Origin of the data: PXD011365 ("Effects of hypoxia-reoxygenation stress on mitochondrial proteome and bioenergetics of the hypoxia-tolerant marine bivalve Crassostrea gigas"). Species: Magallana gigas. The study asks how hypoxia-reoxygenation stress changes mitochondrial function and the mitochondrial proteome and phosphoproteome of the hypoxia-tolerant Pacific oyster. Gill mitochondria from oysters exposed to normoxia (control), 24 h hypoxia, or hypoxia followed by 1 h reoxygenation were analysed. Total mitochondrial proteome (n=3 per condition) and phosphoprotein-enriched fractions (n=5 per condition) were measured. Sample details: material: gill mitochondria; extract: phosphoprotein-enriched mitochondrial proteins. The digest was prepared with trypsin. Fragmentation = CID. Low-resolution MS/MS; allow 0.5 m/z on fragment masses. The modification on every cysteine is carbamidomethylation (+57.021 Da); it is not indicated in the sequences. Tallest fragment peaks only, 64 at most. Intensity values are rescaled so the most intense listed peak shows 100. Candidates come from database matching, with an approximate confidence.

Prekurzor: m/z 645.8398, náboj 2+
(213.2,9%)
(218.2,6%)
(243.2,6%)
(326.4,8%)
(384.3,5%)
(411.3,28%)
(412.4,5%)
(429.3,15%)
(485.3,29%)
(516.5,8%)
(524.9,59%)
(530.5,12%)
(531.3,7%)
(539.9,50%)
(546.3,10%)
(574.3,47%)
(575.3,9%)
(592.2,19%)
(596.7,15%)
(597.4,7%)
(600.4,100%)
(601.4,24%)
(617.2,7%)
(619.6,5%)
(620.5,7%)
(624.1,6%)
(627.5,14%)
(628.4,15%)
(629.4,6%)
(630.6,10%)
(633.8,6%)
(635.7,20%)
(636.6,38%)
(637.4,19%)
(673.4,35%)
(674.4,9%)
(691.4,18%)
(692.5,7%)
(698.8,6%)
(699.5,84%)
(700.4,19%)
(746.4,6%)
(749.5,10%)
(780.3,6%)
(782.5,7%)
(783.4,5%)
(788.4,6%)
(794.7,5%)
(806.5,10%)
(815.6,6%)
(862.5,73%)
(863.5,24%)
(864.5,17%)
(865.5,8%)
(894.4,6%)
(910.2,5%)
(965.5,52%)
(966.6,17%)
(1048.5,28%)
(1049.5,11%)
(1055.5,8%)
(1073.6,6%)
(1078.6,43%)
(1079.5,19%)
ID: ELWYVDPAVAK
Conf.: 99%
Could also be: none close
Calculated monoisotopic mass: 1289.6656 Da
Error: -0.4 ppm
Cleavages seen: 6 of 10
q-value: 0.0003
Precursor neutral mass: 1289.665 Da
Residues whose order the peaks leave open: E1-L2, P7-V9, A10-K11
Explained peaks: y2 = 218.2 | b3-H2O = 411.3 | b3-H2O isotope = 412.4 | b3 = 429.3 | y5 = 485.3 | y9^2 = 524.9 | b4-H2O = 574.3 | b4-H2O isotope = 575.3 | b4 = 592.2 | y6 = 600.4 | y6 isotope = 601.4 | p-H2O^2 = 636.6 | b5-H2O = 673.4 | b5-H2O isotope = 674.4 | b5 = 691.4 | b5 isotope = 692.5 | y7 = 699.5 | y7 isotope = 700.4 | b6-H2O = 788.4 | b6 = 806.5 | y8 = 862.5 | y8 isotope = 863.5 | y9 = 1048.5 | y9 isotope = 1049.5 | b9-H2O = 1055.5 | b9 = 1073.6